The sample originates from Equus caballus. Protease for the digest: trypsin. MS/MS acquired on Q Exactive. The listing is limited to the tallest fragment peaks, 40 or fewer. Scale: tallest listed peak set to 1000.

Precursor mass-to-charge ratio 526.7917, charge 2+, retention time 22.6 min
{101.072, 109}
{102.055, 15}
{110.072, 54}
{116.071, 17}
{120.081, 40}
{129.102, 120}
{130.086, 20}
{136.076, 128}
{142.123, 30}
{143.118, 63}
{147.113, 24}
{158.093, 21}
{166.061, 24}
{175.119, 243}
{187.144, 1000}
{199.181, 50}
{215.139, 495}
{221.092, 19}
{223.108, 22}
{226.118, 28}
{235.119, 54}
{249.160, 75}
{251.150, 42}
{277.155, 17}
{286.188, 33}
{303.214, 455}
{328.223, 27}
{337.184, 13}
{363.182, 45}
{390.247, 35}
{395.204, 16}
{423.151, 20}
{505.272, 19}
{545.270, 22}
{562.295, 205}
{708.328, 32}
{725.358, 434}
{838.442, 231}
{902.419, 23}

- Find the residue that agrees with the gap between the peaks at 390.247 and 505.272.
  The difference is 115.025, which corresponds to asparagine (N) with deamidation, residue mass 115.027.

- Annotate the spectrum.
  187.144 (a2), 215.139 (b2), 303.214 (y2), 725.358 (y6), 175.119 (y1), 838.442 (y7), 562.295 (y5), 136.076 (imm Y), 249.160 (IY-CO internal), 363.182 (y6^2), 390.247 (y3), 286.188 (y2-NH3), 708.328 (y6-NH3), 328.223 (b3), 545.270 (y5-NH3), 158.093 (y1-NH3), 423.151 (YGN(+0.98)S internal), 505.272 (y4), 221.092 (YG internal), 277.155 (IY internal)

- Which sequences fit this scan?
  * TLIYGN(+0.98)SKR - firm

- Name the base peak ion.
  The identity of the m/z 187.144 peak is a2: the first 2 residues (TL), charge 1+, minus CO.

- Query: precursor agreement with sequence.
  The theoretical value, m/z 526.7904, yields a relative error of +2.5 ppm.

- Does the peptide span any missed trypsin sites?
  1 (after K8).